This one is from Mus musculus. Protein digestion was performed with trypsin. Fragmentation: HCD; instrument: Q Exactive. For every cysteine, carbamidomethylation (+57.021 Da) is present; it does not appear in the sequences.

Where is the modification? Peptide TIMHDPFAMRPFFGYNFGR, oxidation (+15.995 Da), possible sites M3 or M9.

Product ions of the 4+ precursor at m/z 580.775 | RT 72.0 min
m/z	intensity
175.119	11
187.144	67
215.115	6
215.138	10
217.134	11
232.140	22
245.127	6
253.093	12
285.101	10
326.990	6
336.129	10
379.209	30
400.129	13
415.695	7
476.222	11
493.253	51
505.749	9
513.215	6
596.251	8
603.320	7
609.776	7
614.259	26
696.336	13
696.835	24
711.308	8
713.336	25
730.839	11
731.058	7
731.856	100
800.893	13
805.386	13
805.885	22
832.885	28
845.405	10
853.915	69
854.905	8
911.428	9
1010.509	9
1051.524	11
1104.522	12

The modified site is M3, giving TIM[Oxidation]HDPFAMRPFFGYNFGR. Evidence: b5 at 614.259, y12 2+ at 731.856 and y14 2+ at 853.915. Fits M3. Does not fit M9.

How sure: high, 99%
Peak identities: 175.119: y1 | 187.144: a2 | 215.115: y2-NH3 | 215.138: b2 | 217.134: int. PF-CO | 232.140: y2 | 245.127: int. PF | 253.093: int. HD | 285.101: int. M[Oxidation]H | 379.209: y3 | 400.129: int. M[Oxidation]HD | 476.222: y4-NH3 | 493.253: y4 | 513.215: int. IM[Oxidation]HD | 596.251: b5-H2O | 614.259: b5 | 696.336: y11 2+ | 711.308: b6 | 713.336: y6 | 730.839: b12 2+ | 731.856: y12 2+ | 805.386: y13 2+ | 805.885: y13 2+ isotope | 832.885: b14 2+ | 845.405: y14-NH3 2+ | 853.915: y14 2+ | 911.428: y15 2+ | 1104.522: y9